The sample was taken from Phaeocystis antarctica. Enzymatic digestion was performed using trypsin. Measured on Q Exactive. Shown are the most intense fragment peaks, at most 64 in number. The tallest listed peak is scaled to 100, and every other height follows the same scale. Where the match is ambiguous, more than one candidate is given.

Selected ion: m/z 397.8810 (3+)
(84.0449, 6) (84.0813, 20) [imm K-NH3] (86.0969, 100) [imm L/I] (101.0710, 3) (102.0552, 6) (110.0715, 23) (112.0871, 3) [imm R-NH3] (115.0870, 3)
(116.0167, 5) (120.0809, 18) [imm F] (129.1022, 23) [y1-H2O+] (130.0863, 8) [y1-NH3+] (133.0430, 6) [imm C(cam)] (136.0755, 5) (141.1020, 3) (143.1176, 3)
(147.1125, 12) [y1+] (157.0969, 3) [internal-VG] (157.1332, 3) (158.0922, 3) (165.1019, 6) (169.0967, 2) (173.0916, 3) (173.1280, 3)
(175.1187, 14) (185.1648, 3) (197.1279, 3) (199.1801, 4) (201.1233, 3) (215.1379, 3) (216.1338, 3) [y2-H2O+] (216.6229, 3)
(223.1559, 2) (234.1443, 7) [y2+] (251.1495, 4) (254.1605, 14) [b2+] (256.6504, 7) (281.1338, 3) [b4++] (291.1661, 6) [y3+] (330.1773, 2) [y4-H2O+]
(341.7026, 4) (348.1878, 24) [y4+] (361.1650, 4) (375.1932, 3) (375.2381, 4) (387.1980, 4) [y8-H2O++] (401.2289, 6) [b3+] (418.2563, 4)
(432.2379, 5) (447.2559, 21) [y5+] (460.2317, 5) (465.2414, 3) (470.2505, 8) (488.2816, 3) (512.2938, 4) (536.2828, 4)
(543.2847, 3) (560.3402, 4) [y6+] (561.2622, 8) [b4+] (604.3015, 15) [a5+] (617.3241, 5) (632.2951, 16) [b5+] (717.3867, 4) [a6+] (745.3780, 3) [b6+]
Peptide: RPFC[Carbamidomethyl]AIVGGSK
Chance of being right: 99%
Modifications: carbamidomethylation on C4
Monoisotopic mass: 1190.6230 Da
Bond coverage: 9 of 10
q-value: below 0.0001
Protein match: Phosphoglycerate kinase (PANT1444_LOCUS16923, A0A7S0F4H3)
Protein positions: 226-236